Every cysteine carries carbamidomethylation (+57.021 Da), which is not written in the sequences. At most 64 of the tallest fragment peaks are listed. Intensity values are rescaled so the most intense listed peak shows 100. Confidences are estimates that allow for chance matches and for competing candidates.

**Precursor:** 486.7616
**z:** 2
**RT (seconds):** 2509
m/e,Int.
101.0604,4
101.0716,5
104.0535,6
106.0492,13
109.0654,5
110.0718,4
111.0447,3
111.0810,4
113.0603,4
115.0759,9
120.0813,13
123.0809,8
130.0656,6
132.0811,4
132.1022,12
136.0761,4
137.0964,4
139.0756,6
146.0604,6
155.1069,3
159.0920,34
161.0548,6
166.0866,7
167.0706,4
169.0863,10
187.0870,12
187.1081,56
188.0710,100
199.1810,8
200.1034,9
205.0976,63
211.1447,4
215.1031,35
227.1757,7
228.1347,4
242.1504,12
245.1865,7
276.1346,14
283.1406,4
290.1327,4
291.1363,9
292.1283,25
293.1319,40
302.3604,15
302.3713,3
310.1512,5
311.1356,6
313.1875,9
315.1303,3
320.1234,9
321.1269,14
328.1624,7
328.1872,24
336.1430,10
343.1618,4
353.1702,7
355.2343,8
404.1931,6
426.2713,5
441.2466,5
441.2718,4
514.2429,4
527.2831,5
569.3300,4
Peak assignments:
| m/z | ion |
|---|---|
| 205.0976 | y1 +W |
| 276.1346 | y2 +A |
| 404.1931 | y4 +AG |
| 215.1031 | b2 +DV |
| 328.1872 | b3 +I |
| 441.2718 | b4 +I |
| 569.3300 | b5 +Q |
| 187.0870 | y1-H2O |
| 187.1081 | a2 |
| 200.1034 | internal AGA |
| 313.1875 | internal IQA |
| 328.1624 | internal QAGA |
| 355.2343 | internal IIQ |
| 426.2713 | internal IIQA |
| 101.0716 | Q immonium |
| 159.0920 | W immonium |
Putative peptide: DVIIQAGAW
Posterior probability: 99%
Mods: none; Theoretical neutral mass: 971.5076 Da; Precursor error: +1.0 ppm; Share of listed intensity explained: 39%; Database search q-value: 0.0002; Organism: Legionella pneumophila; Measured neutral mass: 971.509 Da; Specificity: one end was not made by the enzyme

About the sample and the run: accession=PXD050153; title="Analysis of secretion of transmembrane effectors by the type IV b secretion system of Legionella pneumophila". The sample comes from Legionella pneumophila. The sample was digested using trypsin. The spectra come from Q Exactive, and fragmentation was by HCD.